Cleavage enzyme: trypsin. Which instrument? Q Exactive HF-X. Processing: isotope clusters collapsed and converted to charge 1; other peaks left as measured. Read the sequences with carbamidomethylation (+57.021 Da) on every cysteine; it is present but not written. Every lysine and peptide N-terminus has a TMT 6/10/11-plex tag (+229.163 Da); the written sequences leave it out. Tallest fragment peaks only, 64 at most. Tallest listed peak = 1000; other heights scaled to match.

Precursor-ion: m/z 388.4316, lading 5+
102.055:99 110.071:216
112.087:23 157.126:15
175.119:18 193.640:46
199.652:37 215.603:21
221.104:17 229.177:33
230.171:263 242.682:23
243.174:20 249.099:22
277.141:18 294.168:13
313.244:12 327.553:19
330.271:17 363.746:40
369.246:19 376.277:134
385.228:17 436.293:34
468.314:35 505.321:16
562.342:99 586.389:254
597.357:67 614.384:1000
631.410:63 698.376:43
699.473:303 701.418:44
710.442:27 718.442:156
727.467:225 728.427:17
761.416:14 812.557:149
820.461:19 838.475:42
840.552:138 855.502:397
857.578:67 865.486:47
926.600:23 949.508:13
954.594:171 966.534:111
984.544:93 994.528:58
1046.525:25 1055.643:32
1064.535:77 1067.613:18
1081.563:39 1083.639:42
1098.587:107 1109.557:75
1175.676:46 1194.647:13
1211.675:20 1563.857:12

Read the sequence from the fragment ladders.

The uncharged mass of the precursor at m/z 388.4316 (5+) is 1937.122 Da.

y ions: C-terminus first, starting mass water plus a proton (19.018):
y1 376.277: +357.259 = K(+229.16)
y2 505.321: +129.044 = E
y3 562.342: +57.021 = G
y4 718.442: +156.100 = R
y5 855.502: +137.060 = H
y6 984.544: +129.042 = E
y7 1098.587: +114.043 = N
y8 1211.675: +113.088 = L/I
From the last y ion up to MH+: 726.45 = residues not identified by this step

Here is the b series, read from the N-terminus and starting from a proton (1.007):
b 614.384: +613.377 = residues not identified by this step
b 727.467: +113.083 = L/I
b 840.552: +113.085 = L/I
b 954.594: +114.042 = N
b 1083.639: +129.045 = E

Sequence with mass gaps: [613.377]LLNEHRGEK. L is written for L/I.

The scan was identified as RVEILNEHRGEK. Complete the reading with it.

613.377 Da is (tmt)-RVE, whose residues add up to 613.375.
Calculated mass 1937.121 Da; observed 1937.122 Da.

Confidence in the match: 0.99
Identified fragments: y1 376.277, y2 505.321, y3 562.342, y4 718.442, y5 855.502, y6 984.544, y7 1098.587, y8 1211.675, b1(2+) 193.640, b2(2+) 243.174, b3 614.384, b4 727.467, b5 840.552, b6 954.594, b7 1083.639, y4-NH3 701.418, y5-NH3 838.475, y6-H2O 966.534, y7-NH3 1081.563, y8-NH3 1194.647, b2-NH3 468.314, b3-NH3 597.357, b4-NH3 710.442, a3 586.389, a4 699.473, a5 812.557, a6 926.600, a7 1055.643, internal HR 294.168, E immonium 102.055, H immonium 110.071, R-NH3 immonium 112.087, tag ion 230.171